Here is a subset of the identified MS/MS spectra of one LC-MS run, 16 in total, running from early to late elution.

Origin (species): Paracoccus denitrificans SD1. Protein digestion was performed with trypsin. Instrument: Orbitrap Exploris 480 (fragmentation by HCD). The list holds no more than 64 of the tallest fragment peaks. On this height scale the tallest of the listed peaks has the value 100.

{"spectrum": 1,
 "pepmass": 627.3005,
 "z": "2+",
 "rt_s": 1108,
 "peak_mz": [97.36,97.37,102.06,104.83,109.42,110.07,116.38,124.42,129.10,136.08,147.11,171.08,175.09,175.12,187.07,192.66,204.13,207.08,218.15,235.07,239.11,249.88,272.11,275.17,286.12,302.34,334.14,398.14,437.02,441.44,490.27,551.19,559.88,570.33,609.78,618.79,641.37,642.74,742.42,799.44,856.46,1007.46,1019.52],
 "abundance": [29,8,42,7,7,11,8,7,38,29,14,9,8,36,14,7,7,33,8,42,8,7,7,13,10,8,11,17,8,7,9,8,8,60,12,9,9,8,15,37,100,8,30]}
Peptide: M(ox)SYGGTAPAQVR
Confidence in the match: high, 99%
Mods: oxidation on M1
Share of listed intensity explained: 57%
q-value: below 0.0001
Order taken from the database: M1-S2, P8-V11
Matched peaks:
- 175.12: y1 +R
- 570.33: y5
- 641.37: y6 +A
- 742.42: y7 +T
- 799.44: y8 +G
- 856.46: y9 +G
- 1019.52: y10 +Y
- 235.07: b2 +M(ox)S
- 398.14: b3 +Y
- 171.08: b2-CH4SO
- 334.14: b3-CH4SO
- 207.08: a2
- 618.79: precursor-NH3^2
- 136.08: imm Y

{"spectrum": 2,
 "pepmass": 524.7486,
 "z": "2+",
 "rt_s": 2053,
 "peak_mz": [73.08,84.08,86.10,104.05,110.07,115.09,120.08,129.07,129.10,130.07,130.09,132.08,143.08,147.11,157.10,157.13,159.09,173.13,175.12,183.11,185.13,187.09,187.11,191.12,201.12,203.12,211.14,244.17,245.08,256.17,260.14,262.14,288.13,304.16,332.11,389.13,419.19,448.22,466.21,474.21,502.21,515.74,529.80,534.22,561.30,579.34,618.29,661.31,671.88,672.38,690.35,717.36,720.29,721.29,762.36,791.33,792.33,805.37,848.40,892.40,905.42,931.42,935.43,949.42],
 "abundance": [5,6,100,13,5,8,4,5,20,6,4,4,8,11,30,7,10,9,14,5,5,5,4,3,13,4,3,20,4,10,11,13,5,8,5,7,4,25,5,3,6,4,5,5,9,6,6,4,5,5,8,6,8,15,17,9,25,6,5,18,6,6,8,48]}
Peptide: VGSDEIWDK
Confidence in the match: high, 99%
Mods: none
Share of listed intensity explained: 51%
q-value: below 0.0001
Order taken from the database: none
Matched peaks:
- 147.11: y1 +K
- 262.14: y2 +D
- 448.22: y3 +W
- 561.30: y4 +I
- 690.35: y5 +E
- 805.37: y6 +D
- 892.40: y7 +S
- 949.42: y8 +G
- 157.10: b2 +VG
- 130.09: y1-NH3
- 931.42: y8-H2O
- 466.21: y8-H2O^2
- 129.10: a2
- 515.74: precursor-H2O^2
- 245.08: internal DE
- 332.11: internal SDE
- 389.13: internal GSDE
- 84.08: imm K-NH3
- 86.10: imm L/I
- 159.09: imm W
Probable second peptide in the scan: ISMVMQDPK (2+, m/z 524.76): b2 201.12, y2 244.17, y5 618.29, y6 717.36, y7 848.40, y8 935.43

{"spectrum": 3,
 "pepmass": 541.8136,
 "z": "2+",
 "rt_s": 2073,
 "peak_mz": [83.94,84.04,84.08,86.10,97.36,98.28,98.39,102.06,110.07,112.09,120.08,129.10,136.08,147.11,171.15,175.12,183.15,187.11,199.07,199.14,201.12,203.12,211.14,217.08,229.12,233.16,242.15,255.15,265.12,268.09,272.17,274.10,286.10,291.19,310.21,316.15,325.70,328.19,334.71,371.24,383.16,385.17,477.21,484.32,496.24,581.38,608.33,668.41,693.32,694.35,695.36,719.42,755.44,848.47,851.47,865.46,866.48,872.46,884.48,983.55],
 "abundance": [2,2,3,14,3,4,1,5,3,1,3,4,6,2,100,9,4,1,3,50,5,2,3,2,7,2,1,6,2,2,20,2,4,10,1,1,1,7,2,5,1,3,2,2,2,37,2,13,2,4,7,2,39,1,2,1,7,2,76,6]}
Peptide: VVESSPLVPR
Confidence in the match: high, 99%
Mods: none
Share of listed intensity explained: 85%
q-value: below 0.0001
Order taken from the database: none
Matched peaks:
- 175.12: y1 +R
- 272.17: y2 +P
- 371.24: y3 +V
- 484.32: y4 +L
- 581.38: y5 +P
- 291.19: y5^2
- 668.41: y6 +S
- 334.71: y6^2
- 755.44: y7 +S
- 884.48: y8 +E
- 983.55: y9 +V
- 199.14: b2 +VV
- 328.19: b3 +E
- 255.15: y2-NH3
- 325.70: y6-H2O^2
- 866.48: y8-H2O
- 171.15: a2
- 183.15: internal PL-CO
- 199.07: internal ES-H2O
- 201.12: internal VE-CO
- 211.14: internal PL
- 217.08: internal ES
- 229.12: internal VE
- 310.21: internal PLV
- 316.15: internal VES
- 84.04: imm E-H2O
- 86.10: imm L/I
- 102.06: imm E
- 112.09: imm R-NH3

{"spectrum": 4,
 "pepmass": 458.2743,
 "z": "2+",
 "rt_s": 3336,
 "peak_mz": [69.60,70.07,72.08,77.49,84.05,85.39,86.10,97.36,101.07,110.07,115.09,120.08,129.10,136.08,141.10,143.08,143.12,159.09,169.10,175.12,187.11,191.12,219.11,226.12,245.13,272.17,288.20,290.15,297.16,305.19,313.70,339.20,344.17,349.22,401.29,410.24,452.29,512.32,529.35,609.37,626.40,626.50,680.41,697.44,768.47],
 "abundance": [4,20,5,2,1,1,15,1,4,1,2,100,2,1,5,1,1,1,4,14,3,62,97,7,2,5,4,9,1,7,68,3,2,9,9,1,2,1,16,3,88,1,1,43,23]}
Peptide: FAAPQLLR
Confidence in the match: high, 99%
Mods: none
Share of listed intensity explained: 95%
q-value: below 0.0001
Order taken from the database: none
Matched peaks:
- 175.12: y1 +R
- 288.20: y2 +L
- 401.29: y3 +L
- 529.35: y4 +Q
- 626.40: y5 +P
- 313.70: y5^2
- 697.44: y6 +A
- 349.22: y6^2
- 768.47: y7 +A
- 219.11: b2 +FA
- 290.15: b3 +A
- 512.32: y4-NH3
- 609.37: y5-NH3
- 305.19: y5-NH3^2
- 680.41: y6-NH3
- 191.12: a2
- 115.09: internal AA-CO
- 141.10: internal AP-CO
- 143.08: internal AA
- 169.10: internal AP
- 226.12: internal PQ
- 297.16: internal APQ
- 339.20: internal PQL
- 410.24: internal APQL
- 452.29: internal PQLL
- 70.07: imm P
- 84.05: imm Q-NH3
- 86.10: imm L/I
- 101.07: imm Q
- 120.08: imm F

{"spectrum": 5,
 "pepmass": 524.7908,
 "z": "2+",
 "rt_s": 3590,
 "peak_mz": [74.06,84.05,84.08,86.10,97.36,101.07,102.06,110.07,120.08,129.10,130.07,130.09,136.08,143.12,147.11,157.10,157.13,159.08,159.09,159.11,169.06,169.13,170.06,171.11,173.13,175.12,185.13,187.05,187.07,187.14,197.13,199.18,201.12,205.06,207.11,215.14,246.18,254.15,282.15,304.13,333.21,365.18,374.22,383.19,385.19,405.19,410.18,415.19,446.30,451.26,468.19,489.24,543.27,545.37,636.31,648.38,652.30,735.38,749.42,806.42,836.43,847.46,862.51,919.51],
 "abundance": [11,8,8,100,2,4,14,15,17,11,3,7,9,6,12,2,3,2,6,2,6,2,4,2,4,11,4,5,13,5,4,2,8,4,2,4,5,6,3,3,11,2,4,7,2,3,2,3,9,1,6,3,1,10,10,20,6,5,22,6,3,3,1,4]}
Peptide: EGLTCVLSVK
Confidence in the match: fairly high, 90%
Matched peaks:
- 147.11: y1 +K
- 246.18: y2 +V
- 333.21: y3 +S
- 446.30: y4 +L
- 545.37: y5 +V
- 648.38: y6 +C
- 749.42: y7 +T
- 862.51: y8 +L
- 187.07: b2 +EG
- 129.10: y1-H2O
- 130.09: y1-NH3
- 451.26: y9-H2O^2
- 169.06: b2-H2O
- 282.15: b3-H2O
- 383.19: b4-H2O
- 102.06: a1
- 159.08: a2
- 143.12: internal GL-CO
- 171.11: internal GL
- 173.13: internal LS-CO
- 187.05: internal TC-H2O
- 187.14: internal LT-CO
- 197.13: internal LT-H2O
- 201.12: internal LS
- 205.06: internal TC
- 215.14: internal LT
- 304.13: internal TCV
- 74.06: imm T
- 84.05: imm E-H2O
- 84.08: imm K-NH3
- 86.10: imm L/I
Probable second peptide in the scan: HGTNLEIAVFDQAR (3+, m/z 524.27): y1 175.12, y3 374.22, b4 410.18, y5 636.31, b6 652.30, y6 735.38, y7 806.42, b8 836.43

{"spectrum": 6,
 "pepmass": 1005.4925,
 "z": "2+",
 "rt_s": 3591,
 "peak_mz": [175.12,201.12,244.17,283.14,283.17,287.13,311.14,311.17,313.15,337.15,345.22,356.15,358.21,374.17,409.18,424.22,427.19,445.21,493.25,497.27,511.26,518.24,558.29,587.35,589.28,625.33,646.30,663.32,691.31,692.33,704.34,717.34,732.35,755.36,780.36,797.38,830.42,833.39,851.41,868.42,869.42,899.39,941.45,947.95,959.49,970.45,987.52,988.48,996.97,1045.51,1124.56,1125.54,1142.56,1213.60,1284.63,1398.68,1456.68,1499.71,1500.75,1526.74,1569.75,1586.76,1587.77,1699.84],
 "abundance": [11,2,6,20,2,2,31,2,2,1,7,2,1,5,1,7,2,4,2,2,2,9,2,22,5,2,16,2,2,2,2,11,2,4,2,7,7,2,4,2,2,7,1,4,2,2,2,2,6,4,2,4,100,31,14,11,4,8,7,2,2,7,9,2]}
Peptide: FYLSTNAAPSQLAGAGCNPK
Confidence in the match: fairly high, 90%
Matched peaks:
- 244.17: y2 +PK
- 358.21: y3 +N
- 518.24: y5 +GC
- 589.28: y6 +A
- 646.30: y7 +G
- 717.34: y8 +A
- 830.42: y9 +L
- 1045.51: y11 +SQ
- 1142.56: y12 +P
- 1213.60: y13 +A
- 1284.63: y14 +A
- 1398.68: y15 +N
- 1499.71: y16 +T
- 1586.76: y17 +S
- 1699.84: y18 +L
- 311.14: b2 +FY
- 424.22: b3 +L
- 511.26: b4 +S
- 797.38: b7 +TNA
- 868.42: b8 +A
- 941.45: y10-NH3
- 1124.56: y12-H2O
- 1125.54: y12-NH3
- 1569.75: y17-NH3
- 493.25: b4-H2O
- 780.36: b7-NH3
- 283.14: a2
- 996.97: precursor-NH3^2
- 201.12: internal LS
- 287.13: internal TNA
- 313.15: internal PSQ
- 374.17: internal STNA
- 497.27: internal PSQLA
- 1587.77: y17 M+1

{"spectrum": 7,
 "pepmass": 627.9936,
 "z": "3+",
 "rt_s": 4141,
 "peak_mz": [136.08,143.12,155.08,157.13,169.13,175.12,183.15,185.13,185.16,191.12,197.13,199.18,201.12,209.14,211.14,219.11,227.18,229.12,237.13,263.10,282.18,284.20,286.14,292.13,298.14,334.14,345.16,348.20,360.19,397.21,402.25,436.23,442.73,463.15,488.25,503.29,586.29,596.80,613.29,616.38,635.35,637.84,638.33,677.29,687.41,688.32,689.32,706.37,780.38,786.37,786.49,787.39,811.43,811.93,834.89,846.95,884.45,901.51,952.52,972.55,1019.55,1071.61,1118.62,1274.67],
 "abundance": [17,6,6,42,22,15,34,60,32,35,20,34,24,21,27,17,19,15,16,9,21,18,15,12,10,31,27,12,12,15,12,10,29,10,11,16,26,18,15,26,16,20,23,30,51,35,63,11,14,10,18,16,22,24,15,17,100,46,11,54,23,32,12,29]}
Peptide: ILAEDM(ox)PLVPVYQYSK
Confidence in the match: fairly high, 90%
Mods: oxidation on M6
Share of listed intensity explained: 25%
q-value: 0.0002
Order taken from the database: A3-M6, L8-V9, Y12-Q13, Y14-K16
Matched peaks:
- 397.21: y3 +YSK
- 688.32: y5 +YQ
- 787.39: y6 +V
- 884.45: y7 +P
- 442.73: y7^2
- 227.18: b2 +IL
- 689.32: b6
- 786.37: b7 +P
- 199.18: a2
- 360.19: internal PVY
- 463.15: internal AEDM(ox)
- 488.25: internal PVYQ
- 136.08: imm Y

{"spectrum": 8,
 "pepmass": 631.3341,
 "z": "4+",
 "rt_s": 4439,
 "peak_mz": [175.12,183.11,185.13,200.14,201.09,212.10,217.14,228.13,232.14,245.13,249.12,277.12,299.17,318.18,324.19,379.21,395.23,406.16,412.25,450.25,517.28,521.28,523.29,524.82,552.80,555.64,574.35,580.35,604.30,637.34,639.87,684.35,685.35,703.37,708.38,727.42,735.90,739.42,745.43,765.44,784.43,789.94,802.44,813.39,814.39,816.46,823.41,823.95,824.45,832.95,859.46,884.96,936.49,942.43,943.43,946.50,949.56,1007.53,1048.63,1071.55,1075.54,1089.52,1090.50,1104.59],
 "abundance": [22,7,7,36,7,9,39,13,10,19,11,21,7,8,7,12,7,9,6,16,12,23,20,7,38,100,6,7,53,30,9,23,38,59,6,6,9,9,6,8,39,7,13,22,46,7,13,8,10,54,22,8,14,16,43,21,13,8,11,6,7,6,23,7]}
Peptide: MIIANPNCSTAQMVVALKPLHDR
Confidence in the match: fairly high, 90%
Matched peaks:
- 175.12: y1 +R
- 637.34: y5
- 765.44: y6 +K
- 949.56: y8 +AL
- 1048.63: y9 +V
- 524.82: y9^2
- 574.35: y10^2 +V
- 639.87: y11^2 +M
- 739.42: y13^2 +AQ
- 789.94: y14^2 +T
- 884.96: y16^2 +CS
- 245.13: b2 +MI
- 824.45: y15-H2O^2
- 217.14: a2

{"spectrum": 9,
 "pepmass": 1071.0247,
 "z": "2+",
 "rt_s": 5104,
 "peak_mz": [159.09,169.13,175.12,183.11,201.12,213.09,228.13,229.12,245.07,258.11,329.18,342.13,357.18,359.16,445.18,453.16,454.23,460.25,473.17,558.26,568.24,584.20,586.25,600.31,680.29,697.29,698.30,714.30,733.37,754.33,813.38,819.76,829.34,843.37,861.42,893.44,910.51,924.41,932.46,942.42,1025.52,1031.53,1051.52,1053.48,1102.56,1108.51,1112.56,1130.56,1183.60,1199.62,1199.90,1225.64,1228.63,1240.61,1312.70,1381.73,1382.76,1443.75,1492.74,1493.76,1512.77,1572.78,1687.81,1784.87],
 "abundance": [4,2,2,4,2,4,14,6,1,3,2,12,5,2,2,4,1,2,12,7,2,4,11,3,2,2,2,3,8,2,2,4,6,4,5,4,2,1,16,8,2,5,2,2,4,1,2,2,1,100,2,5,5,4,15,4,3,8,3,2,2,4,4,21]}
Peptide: GAVEPDEMLPAVAQGCIGVER
Confidence in the match: fairly high, 90%
Matched peaks:
- 175.12: y1 +R
- 460.25: y4 +GVE
- 733.37: y7 +GCI
- 861.42: y8 +Q
- 932.46: y9 +A
- 1031.53: y10 +V
- 1102.56: y11 +A
- 1199.62: y12 +P
- 600.31: y12^2
- 1312.70: y13 +L
- 1443.75: y14 +M
- 1572.78: y15 +E
- 1687.81: y16 +D
- 1784.87: y17 +P
- 228.13: b3 +GAV
- 357.18: b4 +E
- 454.23: b5 +P
- 698.30: b7 +DE
- 829.34: b8 +M
- 942.42: b9 +L
- 680.29: b7-H2O
- 924.41: b9-H2O
- 329.18: a4
- 201.12: internal VE-CO
- 213.09: internal PD
- 229.12: internal VE
- 245.07: internal DE
- 342.13: internal EPD
- 473.17: internal PDEM
- 586.25: internal PDEML

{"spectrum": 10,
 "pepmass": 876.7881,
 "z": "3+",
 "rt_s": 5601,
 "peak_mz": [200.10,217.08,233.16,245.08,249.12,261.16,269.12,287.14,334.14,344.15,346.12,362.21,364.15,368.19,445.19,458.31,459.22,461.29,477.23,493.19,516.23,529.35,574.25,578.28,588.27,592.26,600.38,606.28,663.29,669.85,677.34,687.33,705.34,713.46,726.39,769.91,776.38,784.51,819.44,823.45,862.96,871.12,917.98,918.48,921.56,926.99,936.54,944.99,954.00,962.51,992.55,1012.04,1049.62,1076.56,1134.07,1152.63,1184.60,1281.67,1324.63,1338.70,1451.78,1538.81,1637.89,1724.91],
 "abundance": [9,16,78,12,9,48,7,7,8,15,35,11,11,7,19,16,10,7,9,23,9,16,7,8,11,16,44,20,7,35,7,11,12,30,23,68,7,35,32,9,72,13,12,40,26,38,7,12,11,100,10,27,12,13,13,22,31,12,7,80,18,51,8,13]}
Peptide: IFTDEVAQSVSIGECQHAIAAGLIR
Confidence in the match: fairly high, 90%
Matched peaks:
- 458.31: y4
- 529.35: y5 +A
- 600.38: y6 +A
- 713.46: y7 +I
- 784.51: y8 +A
- 921.56: y9 +H
- 461.29: y9^2
- 1049.62: y10 +Q
- 1152.63: y11 +C
- 1281.67: y12 +E
- 1338.70: y13 +G
- 669.85: y13^2
- 1451.78: y14 +I
- 726.39: y14^2
- 1538.81: y15 +S
- 769.91: y15^2
- 1637.89: y16 +V
- 819.44: y16^2
- 1724.91: y17 +S
- 862.96: y17^2
- 926.99: y18^2 +Q
- 962.51: y19^2 +A
- 1012.04: y20^2 +V
- 1076.56: y21^2 +E
- 1134.07: y22^2 +D
- 1184.60: y23^2 +T
- 261.16: b2 +IF
- 362.21: b3 +T
- 477.23: b4 +D
- 606.28: b5 +E
- 705.34: b6 +V
- 776.38: b7 +A
- 917.98: y18-H2O^2
- 918.48: y18-NH3^2
- 954.00: y19-NH3^2
- 588.27: b5-H2O
- 687.33: b6-H2O
- 233.16: a2
- 578.28: a5
- 871.12: precursor-NH3^3
- 200.10: internal AQ
- 217.08: internal TD
- 245.08: internal DE
- 249.12: internal FT
- 269.12: internal AQS-H2O
- 287.14: internal AQS
- 344.15: internal DEV
- 346.12: internal TDE
- 364.15: internal FTD
- 445.19: internal TDEV
- 493.19: internal FTDE

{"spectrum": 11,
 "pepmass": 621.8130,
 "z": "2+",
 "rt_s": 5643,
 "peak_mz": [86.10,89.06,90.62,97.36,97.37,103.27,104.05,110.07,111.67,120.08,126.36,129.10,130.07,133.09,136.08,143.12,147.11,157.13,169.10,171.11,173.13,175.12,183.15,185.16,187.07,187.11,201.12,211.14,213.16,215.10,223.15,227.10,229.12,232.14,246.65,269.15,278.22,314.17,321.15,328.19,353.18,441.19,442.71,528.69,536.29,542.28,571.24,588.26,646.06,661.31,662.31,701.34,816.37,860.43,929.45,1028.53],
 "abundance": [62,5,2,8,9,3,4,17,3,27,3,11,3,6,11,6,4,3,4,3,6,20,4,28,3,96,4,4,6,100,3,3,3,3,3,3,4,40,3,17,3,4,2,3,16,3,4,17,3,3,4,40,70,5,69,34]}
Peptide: DVVIDIFCYR
Confidence in the match: fairly high, 90%
Matched peaks:
- 175.12: y1 +R
- 441.19: y3 +CY
- 588.26: y4 +F
- 701.34: y5 +I
- 816.37: y6 +D
- 929.45: y7 +I
- 1028.53: y8 +V
- 215.10: b2 +DV
- 314.17: b3 +V
- 542.28: b5 +ID
- 321.15: y2-NH3
- 571.24: y4-NH3
- 187.11: a2
- 185.16: internal VI-CO
- 201.12: internal ID-CO
- 213.16: internal VI
- 229.12: internal ID
- 328.19: internal VID
- 86.10: imm L/I
- 120.08: imm F
- 136.08: imm Y

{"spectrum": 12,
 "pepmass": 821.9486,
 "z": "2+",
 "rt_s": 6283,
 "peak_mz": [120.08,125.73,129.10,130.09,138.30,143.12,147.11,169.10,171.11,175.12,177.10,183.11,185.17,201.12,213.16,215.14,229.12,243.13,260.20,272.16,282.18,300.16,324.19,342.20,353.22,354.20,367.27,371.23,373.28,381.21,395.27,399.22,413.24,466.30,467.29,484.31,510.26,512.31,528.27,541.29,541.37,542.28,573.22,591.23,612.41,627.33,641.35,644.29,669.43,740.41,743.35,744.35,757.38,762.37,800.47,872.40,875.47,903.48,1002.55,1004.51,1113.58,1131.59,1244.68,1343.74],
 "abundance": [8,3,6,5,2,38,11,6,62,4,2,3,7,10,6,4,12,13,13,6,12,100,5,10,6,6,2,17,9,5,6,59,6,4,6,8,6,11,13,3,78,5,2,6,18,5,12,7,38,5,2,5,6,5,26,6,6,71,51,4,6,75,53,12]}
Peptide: GLEVIEVCMGAPALLK
Confidence in the match: fairly high, 90%
Matched peaks:
- 147.11: y1 +K
- 260.20: y2 +L
- 373.28: y3 +L
- 541.37: y5 +PA
- 612.41: y6 +A
- 669.43: y7 +G
- 800.47: y8 +M
- 903.48: y9 +C
- 1002.55: y10 +V
- 1131.59: y11 +E
- 1244.68: y12 +I
- 1343.74: y13 +V
- 171.11: b2 +GL
- 300.16: b3 +E
- 399.22: b4 +V
- 512.31: b5 +I
- 641.35: b6 +E
- 740.41: b7 +V
- 129.10: y1-H2O
- 130.09: y1-NH3
- 1113.58: y11-H2O
- 381.21: b4-H2O
- 143.12: a2
- 272.16: a3
- 371.23: a4
- 484.31: a5
- 169.10: internal AP
- 185.17: internal VI-CO
- 201.12: internal EV-CO
- 213.16: internal VI
- 215.14: internal LE-CO
- 229.12: internal EV
- 243.13: internal LE
- 282.18: internal PAL
- 324.19: internal LEV-H2O
- 342.20: internal LEV
- 353.22: internal APAL
- 395.27: internal PALL

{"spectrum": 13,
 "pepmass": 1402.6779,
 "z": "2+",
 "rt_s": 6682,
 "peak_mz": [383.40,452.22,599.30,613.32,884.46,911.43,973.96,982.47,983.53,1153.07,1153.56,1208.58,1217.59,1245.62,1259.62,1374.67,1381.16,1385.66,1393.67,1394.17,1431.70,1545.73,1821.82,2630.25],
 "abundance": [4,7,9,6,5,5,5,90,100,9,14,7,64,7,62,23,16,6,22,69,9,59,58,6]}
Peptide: AIADEILDRFDNGEFDVATLFYNR
Confidence in the match: high, 99%
Mods: none
Share of listed intensity explained: 94%
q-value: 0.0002
Order taken from the database: A1-D4, L7-D8, R9-D11, F15-D16, A18-L20, Y22-N23
Matched peaks:
- 452.22: y3 +YNR
- 599.30: y4 +F
- 884.46: y7 +ATL
- 983.53: y8 +V
- 1245.62: y10 +FD
- 1374.67: y11 +E
- 1431.70: y12 +G
- 1545.73: y13 +N
- 982.47: y16^2 +RFD
- 1153.07: y19^2 +ILD
- 1217.59: y20^2 +E
- 613.32: b6
- 1259.62: b11
- 1821.82: b16
- 911.43: b16^2
- 2630.25: b23
- 973.96: y16-NH3^2
- 1208.58: y20-H2O^2
- 1393.67: precursor-H2O^2
- 1394.17: precursor-NH3^2

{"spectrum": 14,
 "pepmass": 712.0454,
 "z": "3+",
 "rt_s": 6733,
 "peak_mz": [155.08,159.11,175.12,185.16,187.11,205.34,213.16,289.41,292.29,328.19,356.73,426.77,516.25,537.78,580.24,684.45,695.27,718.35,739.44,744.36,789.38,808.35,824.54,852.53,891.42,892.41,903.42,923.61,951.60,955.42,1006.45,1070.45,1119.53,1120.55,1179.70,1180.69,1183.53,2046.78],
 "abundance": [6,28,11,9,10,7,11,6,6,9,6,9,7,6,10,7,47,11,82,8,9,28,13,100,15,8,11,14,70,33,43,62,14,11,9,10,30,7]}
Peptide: LRDLAGLIVIDFIDM(ox)EER
Confidence in the match: high, 99%
Mods: oxidation on M15
Share of listed intensity explained: 81%
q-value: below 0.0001
Order taken from the database: L1-L7, M15-E17
Matched peaks:
- 175.12: y1 +R
- 580.24: y4 +M(ox)EE
- 695.27: y5 +D
- 808.35: y6 +I
- 955.42: y7 +F
- 1070.45: y8 +D
- 1183.53: y9 +I
- 739.44: b7
- 852.53: b8 +I
- 426.77: b8^2
- 951.60: b9 +V
- 1179.70: b11 +ID
- 516.25: y4-CH4SO
- 891.42: y7-CH4SO
- 1006.45: y8-CH4SO
- 1119.53: y9-CH4SO
- 824.54: a8
- 923.61: a9
- 185.16: internal IV-CO
- 213.16: internal IV
- 328.19: internal VID
- 1180.69: b11 M+1

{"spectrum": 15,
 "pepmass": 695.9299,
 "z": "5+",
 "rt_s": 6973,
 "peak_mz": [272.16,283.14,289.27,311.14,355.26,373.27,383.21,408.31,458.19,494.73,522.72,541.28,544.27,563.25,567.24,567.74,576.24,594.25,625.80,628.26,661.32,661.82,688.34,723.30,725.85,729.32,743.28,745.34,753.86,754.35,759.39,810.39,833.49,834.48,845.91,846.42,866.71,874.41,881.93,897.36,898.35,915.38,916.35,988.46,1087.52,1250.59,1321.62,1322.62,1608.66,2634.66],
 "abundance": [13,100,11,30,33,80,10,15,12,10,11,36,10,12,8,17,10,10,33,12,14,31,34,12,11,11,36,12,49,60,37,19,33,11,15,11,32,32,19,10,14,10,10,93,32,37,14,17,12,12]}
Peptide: FYPGEETNDATFAASLAALGQAYVNDAFSAAHR
Confidence in the match: fairly high, 90%
Mods: none
Share of listed intensity explained: 62%
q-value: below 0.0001
Order taken from the database: F1-Y2, P3-E5, T7-A17, G20-Q21, S29-A30, A31-R33
Matched peaks:
- 383.21: y3 +AHR
- 541.28: y5 +SA
- 688.34: y6 +F
- 759.39: y7 +A
- 874.41: y8 +D
- 988.46: y9 +N
- 494.73: y9^2
- 1087.52: y10 +V
- 544.27: y10^2
- 1250.59: y11 +Y
- 625.80: y11^2
- 1321.62: y12 +A
- 661.32: y12^2
- 753.86: y14^2 +GQ
- 810.39: y15^2 +L
- 845.91: y16^2 +A
- 311.14: b2 +FY
- 594.25: b5 +PGE
- 723.30: b6 +E
- 745.34: y14-NH3^2
- 576.24: b5-H2O
- 283.14: a2
- 272.16: internal ASL
- 628.26: internal PGEETN
- 754.35: y14^2 M+1
- 1322.62: y12 M+1

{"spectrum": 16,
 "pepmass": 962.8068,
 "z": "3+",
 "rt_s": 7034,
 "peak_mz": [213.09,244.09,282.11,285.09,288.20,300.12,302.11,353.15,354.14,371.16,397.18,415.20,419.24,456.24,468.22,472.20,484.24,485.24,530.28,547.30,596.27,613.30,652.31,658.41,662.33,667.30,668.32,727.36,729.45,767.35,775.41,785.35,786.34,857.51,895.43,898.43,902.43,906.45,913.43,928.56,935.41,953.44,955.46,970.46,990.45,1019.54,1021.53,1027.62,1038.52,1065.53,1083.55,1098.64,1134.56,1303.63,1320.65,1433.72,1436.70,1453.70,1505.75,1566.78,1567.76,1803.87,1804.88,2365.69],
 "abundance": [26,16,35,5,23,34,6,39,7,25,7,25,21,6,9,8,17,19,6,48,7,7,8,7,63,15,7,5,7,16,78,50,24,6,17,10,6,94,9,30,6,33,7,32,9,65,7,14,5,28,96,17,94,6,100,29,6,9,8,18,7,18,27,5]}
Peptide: QGLDAQATQGLPDSALWDLMLDQMIR
Confidence in the match: high, 99%
Mods: none
Share of listed intensity explained: 77%
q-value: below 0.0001
Order taken from the database: Q1-A5, A7-Q9, P12-A15, I25-R26
Matched peaks:
- 288.20: y2 +IR
- 419.24: y3 +M
- 547.30: y4 +Q
- 662.33: y5 +D
- 775.41: y6 +L
- 906.45: y7 +M
- 1019.54: y8 +L
- 1134.56: y9 +D
- 1320.65: y10 +W
- 1433.72: y11 +L
- 1803.87: y15
- 902.43: y15^2
- 485.24: b5
- 613.30: b6 +Q
- 913.43: b9 +ATQ
- 970.46: b10 +G
- 1083.55: b11 +L
- 1453.70: b15
- 1566.78: b16 +L
- 530.28: y4-NH3
- 1303.63: y10-NH3
- 652.31: y10-NH3^2
- 397.18: b4-NH3
- 596.27: b6-NH3
- 667.30: b7-NH3
- 895.43: b9-H2O
- 953.44: b10-NH3
- 1065.53: b11-H2O
- 213.09: internal PD
- 282.11: internal PDS-H2O
- 300.12: internal PDS
- 302.11: internal WD
- 371.16: internal PDSA
- 415.20: internal LWD
- 484.24: internal PDSAL
- 1804.88: y15 M+1
Probable second peptide in the scan: GDAEVTIFDGTGVGLQDLAVAQAVVELAK (3+, m/z 962.84): b3 244.09, b5 472.20, y6 658.41, y7 729.45, y10 1027.62